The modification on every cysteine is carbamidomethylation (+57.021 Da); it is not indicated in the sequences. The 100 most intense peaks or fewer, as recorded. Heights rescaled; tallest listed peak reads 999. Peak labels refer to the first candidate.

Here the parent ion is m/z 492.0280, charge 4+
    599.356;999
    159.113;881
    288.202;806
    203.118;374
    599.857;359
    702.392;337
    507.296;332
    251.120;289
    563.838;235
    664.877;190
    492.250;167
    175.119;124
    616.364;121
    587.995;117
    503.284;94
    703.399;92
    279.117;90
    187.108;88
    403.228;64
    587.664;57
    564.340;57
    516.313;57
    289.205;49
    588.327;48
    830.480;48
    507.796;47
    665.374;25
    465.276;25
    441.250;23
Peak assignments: 159.113 a2; 175.119 y1; 187.108 b2; 288.202 y2; 289.205 y2 isotope; 403.228 y3; 465.276 y7++; 516.313 y4; 702.392 y5; 703.399 y5 isotope; 830.480 y6
Proposed sequence: SVQLIKDHDVKWIDLR
Certainty: very high, 99%
Lower-ranked matches: none in contention
Elemental formula: C89H145N25O25
Calculated monoisotopic mass: 1964.0843 Da
Matched intensity: 41%
Cleavages seen: 8 of 15
From protein: Glutamine synthetase (glnA, Q88CY3)
Protein positions: 4-19
Observed mass: 1964.083 Da
Residues whose order the peaks leave open: S1-V2, Q3-D9

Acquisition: Origin (species): Pseudomonas putida KT2440. Conditions of this sample: strain: PaW85 (KT2440 isogenic); material: whole cells; genotype: rluA deletion; medium: M9 glucose + casamino acids; time: mid-log phase. The digesting enzyme was trypsin. Instrument: LTQ Orbitrap XL.